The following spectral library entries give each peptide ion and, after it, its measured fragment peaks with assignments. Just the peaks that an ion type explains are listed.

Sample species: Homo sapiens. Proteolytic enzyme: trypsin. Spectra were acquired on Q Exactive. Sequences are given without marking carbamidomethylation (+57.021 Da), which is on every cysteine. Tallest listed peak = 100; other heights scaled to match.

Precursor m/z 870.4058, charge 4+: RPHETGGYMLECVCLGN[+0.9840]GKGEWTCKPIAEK
183.149 ... 10 = int PI-CO
211.144 ... 12 = int PI
254.161 ... 18 = b2
557.331 ... 19 = y5
650.311 ... 12 = y17³⁺
716.306 ... 32 = b12²⁺
735.350 ... 8 = b7
898.415 ... 73 = b8
946.501 ... 7 = y8
974.964 ... 65 = y17²⁺
1029.456 ... 94 = b9
1142.543 ... 49 = b10
1225.573 ... 13 = y21²⁺
1271.580 ... 75 = b11
1318.635 ... 16 = y11
1503.764 ... 56 = y13
1530.685 ... 35 = b13
1618.787 ... 13 = y14
1657.793 ... 8 = y15-H2O
1675.811 ... 100 = y15
1788.888 ... 59 = y16
1930.905 ... 16 = y17-H2O
2047.984 ... 44 = y18
2208.021 ... 57 = y19
2337.078 ... 25 = y20
Match probability: 0.95